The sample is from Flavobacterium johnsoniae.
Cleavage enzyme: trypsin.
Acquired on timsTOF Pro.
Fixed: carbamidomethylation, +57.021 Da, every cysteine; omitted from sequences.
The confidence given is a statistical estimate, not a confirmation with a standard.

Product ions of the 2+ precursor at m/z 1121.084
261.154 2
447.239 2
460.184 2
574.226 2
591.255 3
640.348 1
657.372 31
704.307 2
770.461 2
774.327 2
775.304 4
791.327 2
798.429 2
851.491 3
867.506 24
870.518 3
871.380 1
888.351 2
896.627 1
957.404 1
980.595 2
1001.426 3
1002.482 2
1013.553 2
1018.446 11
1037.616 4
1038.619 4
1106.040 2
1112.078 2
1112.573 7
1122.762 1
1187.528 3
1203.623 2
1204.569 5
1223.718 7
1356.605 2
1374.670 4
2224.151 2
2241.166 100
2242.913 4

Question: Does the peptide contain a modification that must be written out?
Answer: None to report.

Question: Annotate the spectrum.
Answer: 261.154 y2+ +NK | 447.239 y3+ +W | 657.372 y5+ +PL | 770.461 y6+ +L | 867.506 y7+ +P | 980.595 y8+ +I | 1037.616 y9+ +G | 1223.718 y11+ +SV | 1013.553 y18++ | 591.255 b6+ | 791.327 b8+ +EA | 1018.446 b10+ +NI | 1204.569 b12+ +SV | 1374.670 b14+ +GI | 640.348 y5-NH3+ | 460.184 b5-NH3+ | 574.226 b6-NH3+ | 888.351 b9-NH3+ | 1001.426 b10-NH3+ | 1187.528 b12-NH3+ | 1112.078 p-H2O++ | 1112.573 p-NH3++ | 2241.166 p+ | 1038.619 y9+ isotope

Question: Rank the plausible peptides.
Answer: SGAFNNEANISVGIPLPLWNK (prob. 99%)

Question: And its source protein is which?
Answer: Outer membrane protein, cobalt-zinc-cadmium efflux system (SAMN05444388_1216, A0A1M5VY65), residues 282 to 302.

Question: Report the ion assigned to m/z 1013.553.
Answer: mz=1013.553; ion=y18++; description=the last 18 residues (FNNEANISVGIPLPLWNK), charge 2+